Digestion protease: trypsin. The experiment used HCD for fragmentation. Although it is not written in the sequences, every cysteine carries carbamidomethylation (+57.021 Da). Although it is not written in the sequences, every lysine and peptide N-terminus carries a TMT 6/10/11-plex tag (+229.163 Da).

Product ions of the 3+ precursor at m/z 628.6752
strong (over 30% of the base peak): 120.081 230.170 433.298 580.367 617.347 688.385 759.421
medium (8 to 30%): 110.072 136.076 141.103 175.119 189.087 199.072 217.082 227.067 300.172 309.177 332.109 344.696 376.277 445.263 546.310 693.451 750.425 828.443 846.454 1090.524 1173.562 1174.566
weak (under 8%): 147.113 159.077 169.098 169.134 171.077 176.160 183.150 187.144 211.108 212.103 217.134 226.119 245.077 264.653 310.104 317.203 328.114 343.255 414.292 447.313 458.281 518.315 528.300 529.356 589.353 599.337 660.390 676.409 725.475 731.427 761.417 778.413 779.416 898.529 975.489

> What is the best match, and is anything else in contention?
SQTAAASEDTIFGK
ID confidence: almost certain

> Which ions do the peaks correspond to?
376.277 (y(1)), 433.298 (y(2)), 580.367 (y(3)), 693.451 (y(4)), 317.203 (b(1)), 445.263 (b(2)), 546.310 (b(3)), 617.347 (b(4)), 688.385 (b(5)), 759.421 (b(6)), 846.454 (b(7)), 975.489 (b(8)), 1090.524 (b(9)), 528.300 (b(3)-H2O), 599.337 (b(4)-H2O), 828.443 (b(7)-H2O), 1173.562 (b(10)-H2O), 518.315 (a(3)), 589.353 (a(4)), 660.390 (a(5)), 731.427 (a(6)), 159.077 (internal AS), 189.087 (internal SE-CO), 199.072 (internal SE-H2O), 217.082 (internal SE), 227.067 (internal ED-H2O), 245.077 (internal ED), 332.109 (internal SED), 120.081 (immonium F), 230.170 (intact tag), 1174.566 (b(10)-H2O M+1)

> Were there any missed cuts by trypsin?
No missed sites.

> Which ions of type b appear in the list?
b1, b2, b3, b4, b5, b6, b7, b8 and b9.